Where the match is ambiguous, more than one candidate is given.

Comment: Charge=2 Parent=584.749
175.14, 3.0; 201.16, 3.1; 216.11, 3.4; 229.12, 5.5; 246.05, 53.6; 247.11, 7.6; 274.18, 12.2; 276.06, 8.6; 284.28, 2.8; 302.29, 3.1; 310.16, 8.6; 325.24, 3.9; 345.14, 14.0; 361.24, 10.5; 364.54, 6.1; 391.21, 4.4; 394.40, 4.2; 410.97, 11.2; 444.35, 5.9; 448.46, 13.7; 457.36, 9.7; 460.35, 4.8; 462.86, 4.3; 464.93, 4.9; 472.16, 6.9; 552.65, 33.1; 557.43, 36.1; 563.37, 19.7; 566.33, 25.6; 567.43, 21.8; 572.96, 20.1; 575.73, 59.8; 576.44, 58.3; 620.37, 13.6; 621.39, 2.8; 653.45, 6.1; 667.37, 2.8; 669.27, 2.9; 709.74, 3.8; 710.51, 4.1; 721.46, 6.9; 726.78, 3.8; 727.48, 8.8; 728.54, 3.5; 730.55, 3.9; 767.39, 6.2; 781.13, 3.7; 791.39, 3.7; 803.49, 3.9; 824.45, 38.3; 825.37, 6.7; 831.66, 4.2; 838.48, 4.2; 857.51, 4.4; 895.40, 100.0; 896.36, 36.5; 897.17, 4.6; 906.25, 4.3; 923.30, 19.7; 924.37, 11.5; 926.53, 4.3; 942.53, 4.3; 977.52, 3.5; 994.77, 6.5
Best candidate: C(cam)IAGM(ox)C(cam)VDAR
Confidence: 99%
Alternatives: none
Molecular formula: C44H77N15O16S3 | Calculated monoisotopic mass: 1167.4835 Da | Intensity explained: 50% | Cleavages seen: 8 of 9 | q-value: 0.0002 | Protein's organism: Homo sapiens | Observed mass: 1167.483 Da
Interpreted peaks:
175.14  y1
229.12  y2-NH3
246.05  y2 or a2
274.18  b2
345.14  b3
361.24  y3
448.46  y8++
460.35  y4
575.73  prec-H2O++
620.37  y5
621.39  y5 iso1
767.39  y6
824.45  y7
825.37  y7 iso1
895.40  y8
896.36  y8 iso1
923.30  b8
924.37  b8 iso1

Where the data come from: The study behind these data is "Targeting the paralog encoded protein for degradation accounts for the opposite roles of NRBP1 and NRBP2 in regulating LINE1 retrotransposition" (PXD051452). Sampled organism(s): Homo sapiens. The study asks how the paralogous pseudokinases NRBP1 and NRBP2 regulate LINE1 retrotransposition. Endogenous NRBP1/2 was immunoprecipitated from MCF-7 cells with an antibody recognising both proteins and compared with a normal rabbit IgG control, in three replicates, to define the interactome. Experimental condition: strain: MCF-7; material: cells; extract: immunoprecipitate, in-gel trypsin digest. Protein digestion was performed with trypsin. Fragment m/z values are accurate only to about 0.5.